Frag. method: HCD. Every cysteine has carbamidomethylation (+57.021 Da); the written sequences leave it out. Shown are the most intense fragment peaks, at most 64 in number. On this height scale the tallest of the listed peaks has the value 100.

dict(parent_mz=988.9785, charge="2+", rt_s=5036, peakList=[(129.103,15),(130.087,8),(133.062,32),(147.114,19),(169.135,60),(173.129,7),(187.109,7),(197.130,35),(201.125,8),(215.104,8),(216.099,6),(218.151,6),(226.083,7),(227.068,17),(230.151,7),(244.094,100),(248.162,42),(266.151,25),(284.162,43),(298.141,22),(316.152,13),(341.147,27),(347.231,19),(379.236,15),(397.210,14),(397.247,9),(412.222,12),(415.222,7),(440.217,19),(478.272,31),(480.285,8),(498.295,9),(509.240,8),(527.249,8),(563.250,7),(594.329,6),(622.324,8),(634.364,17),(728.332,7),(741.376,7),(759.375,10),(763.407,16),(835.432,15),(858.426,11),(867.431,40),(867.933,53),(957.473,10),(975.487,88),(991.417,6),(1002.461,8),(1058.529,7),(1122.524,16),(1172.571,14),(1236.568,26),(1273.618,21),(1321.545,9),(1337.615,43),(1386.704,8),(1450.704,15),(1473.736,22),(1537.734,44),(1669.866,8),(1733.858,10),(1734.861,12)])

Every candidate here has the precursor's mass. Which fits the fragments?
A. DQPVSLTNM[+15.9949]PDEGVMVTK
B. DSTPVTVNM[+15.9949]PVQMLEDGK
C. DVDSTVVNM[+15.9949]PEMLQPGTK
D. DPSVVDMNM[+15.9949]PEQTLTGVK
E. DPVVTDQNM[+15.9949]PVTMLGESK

Which one? A, DQPVSLTNM[+15.9949]PDEGVMVTK. Matched ions (b and y): 20 for A, 1 for B, 3 for C, 1 for D and 1 for E.

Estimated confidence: near certain, 99%
Peak labels: 147.114 (y1) | 248.162 (y2) | 347.231 (y3) | 478.272 (y4) | 634.364 (y6) | 763.407 (y7) | 975.487 (y9) | 1122.524 (y10) | 1236.568 (y11) | 1337.615 (y12) | 1450.704 (y13) | 1537.734 (y14) | 1733.858 (y16) | 867.431 (y16(2+)) | 244.094 (b2) | 341.147 (b3) | 440.217 (b4) | 527.249 (b5) | 741.376 (b7) | 1002.461 (b9) | 129.103 (y1-H2O) | 130.087 (y1-NH3) | 230.151 (y2-H2O) | 957.473 (y9-H2O) | 1058.529 (y10-CH4SO) | 1172.571 (y11-CH4SO) | 1273.618 (y12-CH4SO) | 1386.704 (y13-CH4SO) | 1473.736 (y14-CH4SO) | 1669.866 (y16-CH4SO) | 835.432 (y16-CH4SO(2+)) | 858.426 (y16-H2O(2+)) | 226.083 (b2-H2O) | 227.068 (b2-NH3) | 509.240 (b5-H2O) | 622.324 (b6-H2O) | 216.099 (a2) | 412.222 (a4) | 169.135 (int PV-CO) | 173.129 (int SL-CO) | 187.109 (int VS) | 197.130 (int PV) | 201.125 (int SL) | 266.151 (int PVS-H2O) | 284.162 (int PVS) | 397.247 (int PVSL) | 498.295 (int PVSLT) | 867.933 (y16(2+) iso1) | 1734.861 (y16 iso1)